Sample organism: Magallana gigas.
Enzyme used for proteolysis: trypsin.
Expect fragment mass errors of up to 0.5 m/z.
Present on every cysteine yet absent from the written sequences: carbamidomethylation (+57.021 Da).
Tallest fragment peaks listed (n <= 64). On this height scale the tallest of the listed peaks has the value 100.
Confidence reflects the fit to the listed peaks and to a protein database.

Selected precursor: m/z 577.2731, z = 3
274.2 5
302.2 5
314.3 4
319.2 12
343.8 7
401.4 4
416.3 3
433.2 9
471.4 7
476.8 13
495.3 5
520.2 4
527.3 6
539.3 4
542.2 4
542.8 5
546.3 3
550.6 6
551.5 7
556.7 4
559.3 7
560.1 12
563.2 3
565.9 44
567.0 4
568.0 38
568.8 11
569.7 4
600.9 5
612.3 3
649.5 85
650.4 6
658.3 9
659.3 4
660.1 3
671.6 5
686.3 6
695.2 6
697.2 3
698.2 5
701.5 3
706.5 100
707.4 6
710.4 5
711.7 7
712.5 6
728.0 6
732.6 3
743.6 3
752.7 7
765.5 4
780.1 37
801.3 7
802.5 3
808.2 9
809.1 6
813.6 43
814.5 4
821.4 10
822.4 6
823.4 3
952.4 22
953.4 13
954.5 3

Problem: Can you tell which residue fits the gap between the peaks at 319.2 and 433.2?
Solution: The gap comes to 114.0. The residue that fits is asparagine (N), residue mass 114.0.

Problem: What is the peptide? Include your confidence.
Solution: NGFNPVNSVDPYNHR
Confidence: confident, 99%

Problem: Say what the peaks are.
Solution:
| m/z | ion |
|---|---|
| 686.3 | y5 |
| 801.3 | y6 |
| 600.9 | y10++ |
| 649.5 | y11++ |
| 706.5 | y12++ |
| 780.1 | y13++ |
| 808.2 | y14++ |
| 319.2 | b3 |
| 433.2 | b4 |
| 802.5 | y6 isotope |